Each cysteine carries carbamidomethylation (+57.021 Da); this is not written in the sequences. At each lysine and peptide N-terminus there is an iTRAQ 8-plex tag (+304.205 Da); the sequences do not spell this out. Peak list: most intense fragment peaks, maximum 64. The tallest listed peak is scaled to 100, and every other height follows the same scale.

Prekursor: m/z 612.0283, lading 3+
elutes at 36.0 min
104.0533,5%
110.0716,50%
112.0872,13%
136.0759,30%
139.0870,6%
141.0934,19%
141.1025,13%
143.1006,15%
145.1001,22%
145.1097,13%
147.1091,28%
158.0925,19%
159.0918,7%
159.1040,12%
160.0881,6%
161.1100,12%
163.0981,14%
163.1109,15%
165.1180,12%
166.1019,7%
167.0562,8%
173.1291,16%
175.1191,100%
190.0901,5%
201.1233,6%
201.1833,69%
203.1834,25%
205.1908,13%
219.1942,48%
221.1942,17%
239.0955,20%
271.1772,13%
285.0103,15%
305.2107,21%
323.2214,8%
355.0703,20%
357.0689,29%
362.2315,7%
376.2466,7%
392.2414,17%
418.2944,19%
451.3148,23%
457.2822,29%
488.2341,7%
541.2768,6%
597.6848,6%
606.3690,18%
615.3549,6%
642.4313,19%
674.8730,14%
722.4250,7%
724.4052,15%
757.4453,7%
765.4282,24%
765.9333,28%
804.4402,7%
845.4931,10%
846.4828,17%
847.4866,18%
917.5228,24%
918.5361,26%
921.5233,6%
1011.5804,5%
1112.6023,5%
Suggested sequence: SITVTDRDGVVVLR - 99%
Precursor mass error: +0.2 ppm; Matched intensity: 31%; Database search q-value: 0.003; Source protein: Roadblock/LAMTOR2 domain-containing protein (PCOR1329_LOCUS60581, A0ABN9VU32); Location: 66-79; Observed mass: 1833.063 Da
Ions assigned: 112.0872 -> R-NH3 immonium; 158.0925 -> y1-NH3; 175.1191 -> y1; 271.1772 -> y2-NH3; 305.2107 -> intact tag; 392.2414 -> b1; 457.2822 -> y8^2; 606.3690 -> b3; 642.4313 -> y6; 674.8730 -> b10^2; 724.4052 -> b11^2; 757.4453 -> y7; 765.4282 -> b12-NH3^2; 765.9333 -> b12-NH3^2 iso1; 921.5233 -> b6; 1112.6023 -> y10-NH3

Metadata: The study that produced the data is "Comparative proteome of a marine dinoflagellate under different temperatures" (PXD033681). Species of origin: Prorocentrum donghaiense. The sample: material: cells; medium: K medium in filtered seawater (30 psu); itraq mix: 19, 22, 25 and 28 °C, two biological replicates each. The protein sample was treated with trypsin for digestion. Fragment spectra were generated by HCD and measured on Q Exactive.